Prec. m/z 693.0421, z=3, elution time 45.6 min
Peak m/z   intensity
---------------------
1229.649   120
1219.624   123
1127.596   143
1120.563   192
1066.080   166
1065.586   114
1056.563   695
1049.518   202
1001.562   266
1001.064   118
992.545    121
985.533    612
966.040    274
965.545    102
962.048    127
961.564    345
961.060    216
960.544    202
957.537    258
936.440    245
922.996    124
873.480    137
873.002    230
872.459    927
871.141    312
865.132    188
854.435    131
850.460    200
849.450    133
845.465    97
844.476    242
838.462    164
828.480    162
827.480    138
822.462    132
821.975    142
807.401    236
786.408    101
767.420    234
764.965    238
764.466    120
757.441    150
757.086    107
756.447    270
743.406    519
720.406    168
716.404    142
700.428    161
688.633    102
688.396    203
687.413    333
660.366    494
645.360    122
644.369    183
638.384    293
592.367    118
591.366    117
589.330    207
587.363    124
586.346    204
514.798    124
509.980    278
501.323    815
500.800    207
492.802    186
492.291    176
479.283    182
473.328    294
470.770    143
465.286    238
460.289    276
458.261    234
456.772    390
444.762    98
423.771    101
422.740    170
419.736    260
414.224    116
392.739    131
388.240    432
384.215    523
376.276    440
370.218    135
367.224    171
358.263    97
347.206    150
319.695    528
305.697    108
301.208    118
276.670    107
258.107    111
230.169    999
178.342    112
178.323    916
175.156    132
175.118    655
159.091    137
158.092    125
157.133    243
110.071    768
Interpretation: K[TMT6plex]TQEQLALEM[Oxidation]AELTAR - probable, 95%
Modified residues: a TMT 6/10/11-plex tag on K1 and oxidation on M10; Molecular formula: C85[13C]4H154N23[15N]O30S; Calculated mass: 2076.1088 Da; Precursor error: -2.1 ppm; Matched intensity: 28%; Bonds covered: 12 of 15; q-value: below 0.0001; Measured neutral mass: 2076.104 Da
Assigned peaks:
mz,ion
158.092,y1-NH3
175.118,y1
230.169,tag ion
347.206,y3
414.224,b5-NH3++
422.740,b5++
460.289,y4
470.770,b6-NH3++
479.283,b6++
514.798,b7++
587.363,b3
589.330,y5
660.366,y6
716.404,b4
743.406,y7-CH4SO
807.401,y7
844.476,b5
936.440,y8
985.533,y9-CH4SO
1049.518,y9
1056.563,y10-CH4SO
1120.563,y10

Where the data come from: Origin (species): Homo sapiens. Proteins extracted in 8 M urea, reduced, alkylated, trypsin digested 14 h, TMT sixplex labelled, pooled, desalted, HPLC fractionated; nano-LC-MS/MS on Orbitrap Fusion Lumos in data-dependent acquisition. Experimental condition: material: cultured cells. The digest was prepared with trypsin. Run on Orbitrap Fusion Lumos, fragmented with HCD.